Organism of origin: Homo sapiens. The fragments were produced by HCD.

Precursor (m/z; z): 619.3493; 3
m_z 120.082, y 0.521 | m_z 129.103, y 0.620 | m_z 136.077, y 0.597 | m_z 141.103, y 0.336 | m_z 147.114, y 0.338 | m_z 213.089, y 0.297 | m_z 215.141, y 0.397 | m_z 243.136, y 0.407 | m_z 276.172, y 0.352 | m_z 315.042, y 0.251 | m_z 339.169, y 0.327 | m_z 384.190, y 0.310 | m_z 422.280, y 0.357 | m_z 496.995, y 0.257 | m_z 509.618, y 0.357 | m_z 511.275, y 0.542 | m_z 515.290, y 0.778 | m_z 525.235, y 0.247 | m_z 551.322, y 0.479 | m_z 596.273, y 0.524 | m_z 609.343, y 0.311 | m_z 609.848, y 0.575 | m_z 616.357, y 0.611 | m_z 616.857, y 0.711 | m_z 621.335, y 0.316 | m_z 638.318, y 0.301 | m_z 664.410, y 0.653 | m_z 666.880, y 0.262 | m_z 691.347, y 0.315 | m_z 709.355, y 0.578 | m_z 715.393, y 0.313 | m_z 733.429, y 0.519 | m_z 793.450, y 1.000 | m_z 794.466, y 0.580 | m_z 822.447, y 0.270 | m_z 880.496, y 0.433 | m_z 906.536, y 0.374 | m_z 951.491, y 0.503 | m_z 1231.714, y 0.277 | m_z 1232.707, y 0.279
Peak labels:
ion	m/z
y1	147.114
y3	422.280
y4	551.322
y5	664.410
y6	793.450
y7	906.536
y10	1231.714
y10(2+)	616.357
y11(2+)	666.880
y13(3+)	515.290
y1-H2O	129.103
y12-NH3(2+)	715.393
APNT internal	384.190
PNTPD internal	525.235
PNTPDI internal	638.318
imm F	120.082
y10(2+)+i	616.857
y10+i	1232.707
Top candidate: [+42.0106]-AKAPNTPDILEIEFKK - high
Mods: acetylation on the N-terminus
Chemical formula: C85H138N20O26
Intensity explained: 48%
Backbone bonds with an ion: 9 of 15
Protein match: Argininosuccinate synthase (ASS1, P00966)
Residues: 214-229
Precursor neutral mass: 1855.026 Da
Residues whose order the peaks leave open: A1-A3, P4-N5, P7-I9, F14-K15